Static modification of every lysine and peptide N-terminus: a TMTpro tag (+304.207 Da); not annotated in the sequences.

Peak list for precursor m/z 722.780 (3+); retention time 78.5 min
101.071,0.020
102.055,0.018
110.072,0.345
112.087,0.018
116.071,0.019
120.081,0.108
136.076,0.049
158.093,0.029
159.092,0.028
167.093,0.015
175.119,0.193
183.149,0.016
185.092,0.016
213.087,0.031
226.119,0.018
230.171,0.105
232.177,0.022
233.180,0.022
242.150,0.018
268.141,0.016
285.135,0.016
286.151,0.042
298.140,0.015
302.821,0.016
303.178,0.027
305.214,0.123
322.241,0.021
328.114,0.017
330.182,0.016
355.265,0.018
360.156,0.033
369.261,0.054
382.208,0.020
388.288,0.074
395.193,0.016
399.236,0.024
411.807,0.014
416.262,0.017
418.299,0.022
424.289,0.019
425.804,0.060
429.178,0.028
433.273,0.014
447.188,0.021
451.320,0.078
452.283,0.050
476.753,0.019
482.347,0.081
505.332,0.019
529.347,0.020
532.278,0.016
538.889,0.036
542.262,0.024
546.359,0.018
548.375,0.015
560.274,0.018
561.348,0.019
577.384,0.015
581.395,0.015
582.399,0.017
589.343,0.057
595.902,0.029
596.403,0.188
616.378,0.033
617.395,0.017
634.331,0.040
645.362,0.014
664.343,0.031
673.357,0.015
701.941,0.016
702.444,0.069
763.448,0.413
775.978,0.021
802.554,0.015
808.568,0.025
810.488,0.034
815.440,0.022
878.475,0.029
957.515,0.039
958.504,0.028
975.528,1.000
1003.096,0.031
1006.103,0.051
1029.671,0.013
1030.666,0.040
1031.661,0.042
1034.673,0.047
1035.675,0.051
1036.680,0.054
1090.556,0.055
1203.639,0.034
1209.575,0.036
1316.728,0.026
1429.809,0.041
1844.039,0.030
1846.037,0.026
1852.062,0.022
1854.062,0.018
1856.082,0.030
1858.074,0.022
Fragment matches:
101.071	Imm-Q
112.087	Imm-R-NH3
120.081	Imm-F
158.093	y1-NH3
175.119	y1
185.092	internal DP-CO
213.087	internal DP
242.150	internal LQ
286.151	y2-NH3
303.178	y2
305.214	cleaved tag
328.114	internal DPD
360.156	internal PDF
369.261	b1++
399.236	y3-NH3
416.262	y3
425.804	b2++
447.188	internal PDFS
482.347	b3++
529.347	y4
538.889	b4++
560.274	internal PDFSL
596.403	b5++
616.378	y5
673.357	internal PDFSLL
702.444	b7++
763.448	y6
775.978	b8++
810.488	b9-H2O++
878.475	y7
957.515	y8-H2O
958.504	y8-NH3
975.528	y8
1090.556	y9
1203.639	y10
1316.728	y11
1429.809	y12
Interpretation: KLLLDPDFSLLQR - secure
Modified residues: only the fixed ones; Bond coverage: 12 of 12; Organism: Mus musculus; Neutral mass: 2165.318 Da; Stretches of unproven order: none

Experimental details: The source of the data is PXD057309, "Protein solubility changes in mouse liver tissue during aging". This sample is of Mus musculus origin. The sample: run type: fraction series; material: liver; fraction: 15. Protease: trypsin. Acquisition: HCD on Orbitrap Exploris 480.